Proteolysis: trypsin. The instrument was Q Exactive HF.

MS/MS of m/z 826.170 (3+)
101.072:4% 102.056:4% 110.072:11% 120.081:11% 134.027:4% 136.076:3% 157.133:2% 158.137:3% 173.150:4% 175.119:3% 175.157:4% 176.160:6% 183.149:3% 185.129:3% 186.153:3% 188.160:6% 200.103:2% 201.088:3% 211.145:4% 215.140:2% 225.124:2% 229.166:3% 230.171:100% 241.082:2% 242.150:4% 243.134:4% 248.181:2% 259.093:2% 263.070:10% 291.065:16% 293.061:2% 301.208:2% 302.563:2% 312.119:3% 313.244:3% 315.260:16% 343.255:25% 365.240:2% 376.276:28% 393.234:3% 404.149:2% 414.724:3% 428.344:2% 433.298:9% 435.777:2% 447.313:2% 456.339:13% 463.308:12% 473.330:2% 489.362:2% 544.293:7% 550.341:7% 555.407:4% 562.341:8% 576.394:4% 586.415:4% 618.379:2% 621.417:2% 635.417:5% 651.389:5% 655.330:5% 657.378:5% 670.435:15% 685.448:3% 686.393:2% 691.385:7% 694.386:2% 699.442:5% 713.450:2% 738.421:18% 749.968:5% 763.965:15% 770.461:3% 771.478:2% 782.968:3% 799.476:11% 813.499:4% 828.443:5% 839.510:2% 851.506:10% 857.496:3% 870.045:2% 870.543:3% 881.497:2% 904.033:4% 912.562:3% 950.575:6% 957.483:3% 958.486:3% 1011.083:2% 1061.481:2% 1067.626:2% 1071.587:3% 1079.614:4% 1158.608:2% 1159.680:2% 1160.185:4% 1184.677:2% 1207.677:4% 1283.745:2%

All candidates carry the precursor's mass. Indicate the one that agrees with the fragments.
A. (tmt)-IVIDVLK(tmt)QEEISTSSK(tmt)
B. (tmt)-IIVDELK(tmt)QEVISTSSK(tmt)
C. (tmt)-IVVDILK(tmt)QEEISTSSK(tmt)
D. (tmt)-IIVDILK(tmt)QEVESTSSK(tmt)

Pick B, (tmt)-IIVDELK(tmt)QEVISTSSK(tmt). Matched b and y ions by option: 13 for A, 25 for B, 10 for C and 13 for D.

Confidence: 99%
Interpreted peaks:
101.072: Q immonium
102.056: E immonium
230.171: intact tag
315.260: a1
343.255: b1
376.276: y1
428.344: a2
456.339: b2
463.308: y2
550.341: y3
555.407: b3
635.417: b7++
651.389: y4
670.435: b4
699.442: b8++
738.421: y5
763.965: b9++
771.478: a5
782.968: y10++
799.476: b5
813.499: b10++
839.510: y11++
851.506: y6
870.045: b11++
870.543: b11++ iso1
904.033: y12++
912.562: b6
950.575: y7
1011.083: y14++
1067.626: y15++
1079.614: y8
1207.677: y9